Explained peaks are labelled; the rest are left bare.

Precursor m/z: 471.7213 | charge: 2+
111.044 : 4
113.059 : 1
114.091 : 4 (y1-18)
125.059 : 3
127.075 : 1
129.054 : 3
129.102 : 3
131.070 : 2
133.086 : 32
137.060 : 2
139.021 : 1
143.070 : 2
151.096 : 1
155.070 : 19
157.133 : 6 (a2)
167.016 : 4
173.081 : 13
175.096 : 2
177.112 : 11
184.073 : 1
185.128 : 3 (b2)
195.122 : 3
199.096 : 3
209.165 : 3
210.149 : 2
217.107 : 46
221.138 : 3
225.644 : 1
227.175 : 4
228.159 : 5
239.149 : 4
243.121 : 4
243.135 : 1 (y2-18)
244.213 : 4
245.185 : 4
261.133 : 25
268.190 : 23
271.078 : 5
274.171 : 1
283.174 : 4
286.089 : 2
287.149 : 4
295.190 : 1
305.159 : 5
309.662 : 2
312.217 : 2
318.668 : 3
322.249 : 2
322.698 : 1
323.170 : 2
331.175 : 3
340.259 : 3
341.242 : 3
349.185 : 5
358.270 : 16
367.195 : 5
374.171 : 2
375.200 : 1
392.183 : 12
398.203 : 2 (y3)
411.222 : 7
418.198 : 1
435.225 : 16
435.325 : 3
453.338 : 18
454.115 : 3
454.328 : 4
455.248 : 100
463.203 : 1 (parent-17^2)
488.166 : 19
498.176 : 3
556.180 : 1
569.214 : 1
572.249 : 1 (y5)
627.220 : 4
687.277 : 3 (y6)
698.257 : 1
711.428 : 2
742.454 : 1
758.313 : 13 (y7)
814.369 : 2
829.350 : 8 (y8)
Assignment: LAADCAHEL
Confidence in the match: very likely
Close rivals: none found
Error: +0.4 ppm; Bond coverage: 5 of 8; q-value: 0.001; Source protein: Dehydrogenase/reductase SDR family member 1 (DHRS1, Q96LJ7); Measured neutral mass: 941.428 Da; Stretches of unproven order: C5-A6, H7-L9

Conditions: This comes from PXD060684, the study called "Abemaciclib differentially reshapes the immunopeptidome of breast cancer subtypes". The sample was sourced from Homo sapiens. The sample: strain: CAMA-1; material: cell line; health: breast adenocarcinoma (HR+); treatment: abemaciclib. Digestion enzyme: none used. Spectra were acquired on LTQ FT.